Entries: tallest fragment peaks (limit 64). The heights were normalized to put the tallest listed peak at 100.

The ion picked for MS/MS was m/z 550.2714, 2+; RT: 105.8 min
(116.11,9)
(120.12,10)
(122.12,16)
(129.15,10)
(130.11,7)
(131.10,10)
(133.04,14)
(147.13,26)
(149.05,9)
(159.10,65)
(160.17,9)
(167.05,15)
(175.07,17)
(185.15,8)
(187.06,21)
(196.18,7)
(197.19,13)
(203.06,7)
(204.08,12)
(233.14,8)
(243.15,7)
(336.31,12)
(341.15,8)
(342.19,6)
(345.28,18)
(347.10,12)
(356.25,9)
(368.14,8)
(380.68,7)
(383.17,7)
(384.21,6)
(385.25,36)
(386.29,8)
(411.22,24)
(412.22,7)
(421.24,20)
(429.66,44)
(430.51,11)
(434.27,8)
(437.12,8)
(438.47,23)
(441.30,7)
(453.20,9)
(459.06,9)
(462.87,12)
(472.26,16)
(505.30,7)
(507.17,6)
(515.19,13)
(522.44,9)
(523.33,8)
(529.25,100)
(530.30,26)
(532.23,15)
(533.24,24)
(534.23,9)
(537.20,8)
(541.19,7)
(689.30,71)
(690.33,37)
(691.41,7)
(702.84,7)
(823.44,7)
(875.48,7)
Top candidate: [-17.0265]-QIWC[+57.0215]GSPIR, near certain
PTMs: cyclisation to pyroglutamate on the N-terminus and carbamidomethylation on C4 | Elemental formula: C49H74N14O13S | Mass error: +0.2 ppm | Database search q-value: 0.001 | Measured neutral mass: 1098.528 Da | Residues the ladder does not order: Q1-I2, P7-I8
Fragment matches: 175.07 (y1); 385.25 (y3); 472.26 (y4); 529.25 (y5); 689.30 (y6); 345.28 (y6++); 875.48 (y7); 438.47 (y7++); 411.22 (b3); 368.14 (y3-NH3); 197.19 (a2); 383.17 (a3); 541.19 (precursor-H2O++); 159.10 (imm W); 386.29 (y3 13C); 412.22 (b3 13C); 530.30 (y5 13C); 690.33 (y6 13C)

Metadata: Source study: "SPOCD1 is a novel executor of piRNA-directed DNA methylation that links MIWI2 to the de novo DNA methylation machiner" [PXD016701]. The sample was obtained from Mus musculus. Sample details: material: foetal testis; time: embryonic day 16.5; genotype: wild type; treatment: benzonase; extract: anti-HA immunoprecipitation. Proteins were proteolysed with trypsin. The instrument was Orbitrap Fusion Lumos, and the fragmentation method was HCD. The fragment scans are low resolution (about ±0.5 m/z).